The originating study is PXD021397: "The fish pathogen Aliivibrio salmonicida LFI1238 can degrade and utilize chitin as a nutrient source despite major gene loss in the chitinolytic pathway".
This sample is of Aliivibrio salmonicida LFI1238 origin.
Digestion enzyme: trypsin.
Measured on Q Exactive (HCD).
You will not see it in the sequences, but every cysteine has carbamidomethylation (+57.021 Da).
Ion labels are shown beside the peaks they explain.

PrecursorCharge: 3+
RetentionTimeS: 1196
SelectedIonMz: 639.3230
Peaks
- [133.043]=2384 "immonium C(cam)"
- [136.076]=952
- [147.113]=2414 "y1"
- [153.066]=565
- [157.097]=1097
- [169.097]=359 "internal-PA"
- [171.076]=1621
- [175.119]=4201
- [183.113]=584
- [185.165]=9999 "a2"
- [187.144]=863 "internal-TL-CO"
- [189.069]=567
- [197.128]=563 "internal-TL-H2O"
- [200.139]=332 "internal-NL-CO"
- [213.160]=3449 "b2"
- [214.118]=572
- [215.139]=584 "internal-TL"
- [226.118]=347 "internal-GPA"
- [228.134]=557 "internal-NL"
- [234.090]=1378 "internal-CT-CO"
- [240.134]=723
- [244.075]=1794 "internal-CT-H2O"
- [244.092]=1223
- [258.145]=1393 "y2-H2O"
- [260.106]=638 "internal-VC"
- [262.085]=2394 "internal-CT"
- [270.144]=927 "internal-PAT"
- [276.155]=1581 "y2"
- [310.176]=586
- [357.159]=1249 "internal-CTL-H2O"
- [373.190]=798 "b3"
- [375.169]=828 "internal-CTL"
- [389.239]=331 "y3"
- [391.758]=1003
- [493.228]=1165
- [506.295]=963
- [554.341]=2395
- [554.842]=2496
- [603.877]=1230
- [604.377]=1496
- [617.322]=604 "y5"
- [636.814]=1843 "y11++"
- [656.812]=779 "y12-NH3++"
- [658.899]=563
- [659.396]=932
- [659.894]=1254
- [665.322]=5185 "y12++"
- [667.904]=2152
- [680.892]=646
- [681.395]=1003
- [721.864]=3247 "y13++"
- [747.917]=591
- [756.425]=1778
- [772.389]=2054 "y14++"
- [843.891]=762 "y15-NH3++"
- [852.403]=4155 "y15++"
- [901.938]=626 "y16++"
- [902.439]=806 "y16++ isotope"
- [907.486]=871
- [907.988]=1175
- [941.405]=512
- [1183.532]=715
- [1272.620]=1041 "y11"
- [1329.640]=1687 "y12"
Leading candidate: IVCTLGPATDRDNNLEK
P(correct): 99%
Also possible: none
Modified residues: only the fixed ones
Molecular formula: C79H134N24O29S
Mass error: +0.1 ppm
Explained intensity: 62%
Cleavages seen: 10 of 16
From protein: Pyruvate kinase (pykA, B6ERK0)
Position in protein: 10-26
Precursor neutral mass: 1914.947 Da